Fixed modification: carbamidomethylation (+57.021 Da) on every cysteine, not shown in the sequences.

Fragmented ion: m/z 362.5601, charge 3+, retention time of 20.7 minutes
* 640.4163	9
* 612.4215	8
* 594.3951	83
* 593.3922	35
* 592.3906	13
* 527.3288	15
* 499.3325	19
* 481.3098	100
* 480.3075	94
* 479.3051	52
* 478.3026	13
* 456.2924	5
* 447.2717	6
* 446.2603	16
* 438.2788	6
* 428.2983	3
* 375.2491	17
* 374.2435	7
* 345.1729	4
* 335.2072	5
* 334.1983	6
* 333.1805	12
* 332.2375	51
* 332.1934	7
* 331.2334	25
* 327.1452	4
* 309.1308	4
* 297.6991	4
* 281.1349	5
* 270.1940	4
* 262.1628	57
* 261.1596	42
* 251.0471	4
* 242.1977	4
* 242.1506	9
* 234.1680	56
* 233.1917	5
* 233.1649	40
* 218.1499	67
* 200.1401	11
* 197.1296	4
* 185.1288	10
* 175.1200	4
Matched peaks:
242.1977,a2+
270.1940,b2+
333.1805,y3+
428.2983,a4+
438.2788,b4-H2O+
446.2603,y4+
456.2924,b4+
499.3325,a5+
527.3288,b5+
612.4215,a6+
640.4163,b6+
Suggested sequence: RLVSALLGEK
Estimated confidence: 90%
Modified residues: none; Elemental formula: C48H88N14O14; Calculated monoisotopic mass: 1084.6604 Da; Precursor mass error: -1.8 ppm; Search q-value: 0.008; Residues the ladder does not order: R1-L2, V3-S4, G8-K10

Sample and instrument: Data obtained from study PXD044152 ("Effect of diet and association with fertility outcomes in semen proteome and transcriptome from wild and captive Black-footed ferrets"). This sample is of Mustela nigripes origin. Sample details: material: semen (pooled by diet group); method: C18 nanoLC 60 min, Orbitrap Exploris 480, data-dependent acquisition. The proteins had been digested by trypsin.